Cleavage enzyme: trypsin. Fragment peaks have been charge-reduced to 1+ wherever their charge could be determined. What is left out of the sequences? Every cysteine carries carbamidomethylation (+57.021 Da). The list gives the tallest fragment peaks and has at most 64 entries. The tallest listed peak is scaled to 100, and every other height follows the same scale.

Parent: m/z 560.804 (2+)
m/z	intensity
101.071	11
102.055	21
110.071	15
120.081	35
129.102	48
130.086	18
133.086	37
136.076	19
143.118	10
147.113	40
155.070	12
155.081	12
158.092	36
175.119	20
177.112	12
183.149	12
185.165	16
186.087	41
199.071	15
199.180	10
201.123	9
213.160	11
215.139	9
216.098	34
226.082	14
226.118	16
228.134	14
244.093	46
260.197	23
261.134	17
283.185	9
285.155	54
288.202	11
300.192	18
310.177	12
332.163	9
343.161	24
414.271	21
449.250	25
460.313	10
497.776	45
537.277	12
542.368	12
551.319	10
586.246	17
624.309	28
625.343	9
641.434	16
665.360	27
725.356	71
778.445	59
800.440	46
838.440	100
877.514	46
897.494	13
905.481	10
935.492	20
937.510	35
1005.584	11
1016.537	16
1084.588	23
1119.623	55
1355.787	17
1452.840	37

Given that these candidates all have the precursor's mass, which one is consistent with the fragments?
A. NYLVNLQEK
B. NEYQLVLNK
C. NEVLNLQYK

C
The b and y ions that match come to 1 for A, 3 for B and 8 for C.

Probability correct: 0.99
Peak identities: immonium Q at 101.07; immonium E at 102.06; y(1)-H2O at 129.10; y(1)-NH3 at 130.09; immonium Y at 136.08; y(1) at 147.11; a(2) at 216.10; b(2)-H2O at 226.08; b(2) at 244.09; y(2) at 310.18; b(3) at 343.16; y(4) at 551.32; y(5) at 665.36; y(6) at 778.45; y(7) at 877.51